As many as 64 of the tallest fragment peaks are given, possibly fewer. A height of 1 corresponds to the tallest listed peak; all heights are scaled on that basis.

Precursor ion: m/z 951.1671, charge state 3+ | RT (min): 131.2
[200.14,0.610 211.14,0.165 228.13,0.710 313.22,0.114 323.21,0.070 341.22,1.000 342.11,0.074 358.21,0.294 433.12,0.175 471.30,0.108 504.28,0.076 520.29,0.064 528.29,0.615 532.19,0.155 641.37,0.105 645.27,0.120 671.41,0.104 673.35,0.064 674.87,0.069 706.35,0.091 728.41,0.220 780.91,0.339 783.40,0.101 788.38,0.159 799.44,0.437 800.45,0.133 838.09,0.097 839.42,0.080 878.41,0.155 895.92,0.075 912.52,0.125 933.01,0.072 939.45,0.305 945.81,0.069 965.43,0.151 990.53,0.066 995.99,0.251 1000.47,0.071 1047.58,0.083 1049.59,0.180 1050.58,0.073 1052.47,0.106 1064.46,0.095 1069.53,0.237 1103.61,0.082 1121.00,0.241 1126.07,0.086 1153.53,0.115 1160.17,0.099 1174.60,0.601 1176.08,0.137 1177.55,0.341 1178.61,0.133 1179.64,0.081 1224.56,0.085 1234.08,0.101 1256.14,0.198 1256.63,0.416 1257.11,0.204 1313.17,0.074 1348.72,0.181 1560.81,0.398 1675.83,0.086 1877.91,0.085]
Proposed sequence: NLIYPLFISDDPDGLEHIASLPGQAR, fairly high, 90%
Mods: none
Share of listed intensity explained: 67%
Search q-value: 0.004
Neutral mass: 2850.479 Da
Peptide ends: one end was not made by the enzyme
Peak identities:
[200.14,0.610(a2) 211.14,0.165(int. PL) 228.13,0.710(b2) 313.22,0.114(a3) 323.21,0.070(b3-H2O) 341.22,1.000(b3) 342.11,0.074(unassigned) 358.21,0.294(int. PLF) 433.12,0.175(unassigned) 471.30,0.108(int. PLFI) 504.28,0.076(b4) 520.29,0.064(unassigned) 528.29,0.615(y5) 532.19,0.155(unassigned) 641.37,0.105(y6) 645.27,0.120(unassigned) 671.41,0.104(unassigned) 673.35,0.064(int. PLFISD) 674.87,0.069(y13(2+)) 706.35,0.091(unassigned) 728.41,0.220(y7) 780.91,0.339(y15(2+)) 783.40,0.101(unassigned) 788.38,0.159(unassigned) 799.44,0.437(y8) 800.45,0.133(unassigned) 838.09,0.097(unassigned) 839.42,0.080(unassigned) 878.41,0.155(unassigned) 895.92,0.075(y17(2+)) 912.52,0.125(y9) 933.01,0.072(unassigned) 939.45,0.305(y18(2+)) 945.81,0.069(unassigned) 965.43,0.151(unassigned) 990.53,0.066(unassigned) 995.99,0.251(y19(2+)) 1000.47,0.071(unassigned) 1047.58,0.083(unassigned) 1049.59,0.180(y10) 1050.58,0.073(unassigned) 1052.47,0.106(unassigned) 1064.46,0.095(unassigned) 1069.53,0.237(y20(2+)) 1103.61,0.082(unassigned) 1121.00,0.241(unassigned) 1126.07,0.086(y21(2+)) 1153.53,0.115(unassigned) 1160.17,0.099(unassigned) 1174.60,0.601(y22(2+)) 1176.08,0.137(unassigned) 1177.55,0.341(unassigned) 1178.61,0.133(unassigned) 1179.64,0.081(unassigned) 1224.56,0.085(unassigned) 1234.08,0.101(unassigned) 1256.14,0.198(y23(2+)) 1256.63,0.416(y23(2+) 13C) 1257.11,0.204(unassigned) 1313.17,0.074(unassigned) 1348.72,0.181(y13) 1560.81,0.398(y15) 1675.83,0.086(y16) 1877.91,0.085(y18)]

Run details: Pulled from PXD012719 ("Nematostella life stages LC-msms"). Derived from Nematostella vectensis. Cleaved with trypsin. MS instrument: Q Exactive | fragmentation: HCD.